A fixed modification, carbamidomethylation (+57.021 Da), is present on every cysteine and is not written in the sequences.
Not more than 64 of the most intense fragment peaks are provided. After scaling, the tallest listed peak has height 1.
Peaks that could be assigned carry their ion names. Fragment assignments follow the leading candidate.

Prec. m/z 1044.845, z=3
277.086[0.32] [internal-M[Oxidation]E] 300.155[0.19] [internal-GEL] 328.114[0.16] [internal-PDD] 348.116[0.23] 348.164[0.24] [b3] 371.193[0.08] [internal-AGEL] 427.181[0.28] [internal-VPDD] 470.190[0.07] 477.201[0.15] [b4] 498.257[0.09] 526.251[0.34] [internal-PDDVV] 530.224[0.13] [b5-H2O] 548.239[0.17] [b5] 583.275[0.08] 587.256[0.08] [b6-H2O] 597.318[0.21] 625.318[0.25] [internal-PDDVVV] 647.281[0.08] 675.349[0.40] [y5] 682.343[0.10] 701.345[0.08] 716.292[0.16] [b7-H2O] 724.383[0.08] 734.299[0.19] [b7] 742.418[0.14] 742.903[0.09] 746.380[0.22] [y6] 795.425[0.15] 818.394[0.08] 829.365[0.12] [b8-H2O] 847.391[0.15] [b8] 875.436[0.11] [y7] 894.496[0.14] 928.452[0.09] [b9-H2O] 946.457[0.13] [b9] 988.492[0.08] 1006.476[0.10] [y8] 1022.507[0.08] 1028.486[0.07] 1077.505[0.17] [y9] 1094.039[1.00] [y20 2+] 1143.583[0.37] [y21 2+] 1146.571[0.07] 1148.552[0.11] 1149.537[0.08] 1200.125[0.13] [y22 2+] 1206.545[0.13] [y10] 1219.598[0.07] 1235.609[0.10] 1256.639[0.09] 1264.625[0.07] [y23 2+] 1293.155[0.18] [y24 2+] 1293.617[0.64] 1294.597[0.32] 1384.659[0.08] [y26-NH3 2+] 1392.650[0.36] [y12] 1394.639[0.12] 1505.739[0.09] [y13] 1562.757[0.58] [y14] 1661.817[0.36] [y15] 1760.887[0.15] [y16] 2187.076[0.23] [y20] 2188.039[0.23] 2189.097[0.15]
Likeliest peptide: SIM[Oxidation]EAGELVPDDVVVGIVSEAMEAPECK[Methyl]K
ID confidence: uncertain, 55%
Close rivals: SIM[Oxidation]EAGELVPDDVVVGIVSEAMEAPE[Methyl]CKK (outside chance, 25%); SIM[Oxidation]EAGELVPDDVVVGIVSEAMEAPECKK[Methyl] (outside chance, 5%)
The fragments leave the site open.
Organism: Ectocarpus siliculosus

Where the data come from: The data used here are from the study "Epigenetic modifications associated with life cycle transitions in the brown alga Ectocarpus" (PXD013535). Taxonomy: Ectocarpus siliculosus. Conditions of this sample: strain: Ec32; material: histones from isolated nuclei; extract: acid-extracted histones, SDS-PAGE gel band, protease digest. Peptides were generated by digestion with trypsin. MS/MS on Q Exactive HF-X, fragmentation by HCD.